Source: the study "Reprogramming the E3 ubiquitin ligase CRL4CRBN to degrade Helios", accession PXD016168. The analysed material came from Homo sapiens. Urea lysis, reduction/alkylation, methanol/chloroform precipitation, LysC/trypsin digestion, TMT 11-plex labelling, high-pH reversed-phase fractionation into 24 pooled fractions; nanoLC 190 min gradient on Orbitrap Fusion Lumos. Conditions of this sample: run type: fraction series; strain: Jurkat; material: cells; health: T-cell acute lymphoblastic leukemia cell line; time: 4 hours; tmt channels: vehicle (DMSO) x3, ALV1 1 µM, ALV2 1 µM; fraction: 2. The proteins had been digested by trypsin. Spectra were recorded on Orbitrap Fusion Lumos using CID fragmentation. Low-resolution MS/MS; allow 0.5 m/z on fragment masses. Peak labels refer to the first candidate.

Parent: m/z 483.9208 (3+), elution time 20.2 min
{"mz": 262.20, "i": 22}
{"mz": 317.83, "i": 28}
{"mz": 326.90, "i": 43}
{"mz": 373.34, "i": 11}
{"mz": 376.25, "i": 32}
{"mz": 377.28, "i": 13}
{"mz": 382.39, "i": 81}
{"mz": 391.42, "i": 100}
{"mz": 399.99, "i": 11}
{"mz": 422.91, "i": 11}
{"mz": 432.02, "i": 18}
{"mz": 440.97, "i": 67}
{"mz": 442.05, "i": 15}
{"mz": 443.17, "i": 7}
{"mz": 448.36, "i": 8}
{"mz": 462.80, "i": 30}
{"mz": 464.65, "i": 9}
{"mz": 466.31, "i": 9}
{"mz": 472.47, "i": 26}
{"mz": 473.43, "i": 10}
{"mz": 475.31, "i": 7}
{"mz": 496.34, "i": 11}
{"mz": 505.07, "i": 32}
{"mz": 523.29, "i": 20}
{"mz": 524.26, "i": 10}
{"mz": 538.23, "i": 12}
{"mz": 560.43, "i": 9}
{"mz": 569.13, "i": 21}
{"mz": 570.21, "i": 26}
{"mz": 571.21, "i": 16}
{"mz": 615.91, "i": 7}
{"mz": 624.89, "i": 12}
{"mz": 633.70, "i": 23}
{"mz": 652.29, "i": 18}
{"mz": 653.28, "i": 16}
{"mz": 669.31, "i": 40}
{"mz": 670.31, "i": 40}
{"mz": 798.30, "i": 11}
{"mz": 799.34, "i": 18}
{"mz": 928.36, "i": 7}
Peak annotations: 376.25 [y1 +K[+229.1629]], 523.29 [y2 +M[+15.9949]], 262.20 [y2^2], 652.29 [y3 +E], 326.90 [y3^2], 391.42 [y4^2 +E], 440.97 [y5^2 +V], 505.07 [y6^2 +Q], 569.13 [y7^2 +Q], 633.70 [y8^2 +E], 570.21 [b5], 669.31 [b6 +V], 798.30 [b7 +E], 399.99 [b7^2], 464.65 [b8^2 +E], 538.23 [b9^2 +M[+15.9949]]
Ranked matches:
* ALEQQVEEM[+15.9949]K[+229.1629] 0.99
Chemical formula: C58[13C]4H105N14[15N]O22S; Calculated monoisotopic mass: 1448.7384 Da; Mass error: +1.5 ppm; Bond coverage: 8 of 9; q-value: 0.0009; Protein match: Myosin-9 (MYH9, P35579); Position in protein: 1529-1538; Neutral mass: 1448.741 Da; Residues the ladder does not order: A1-L2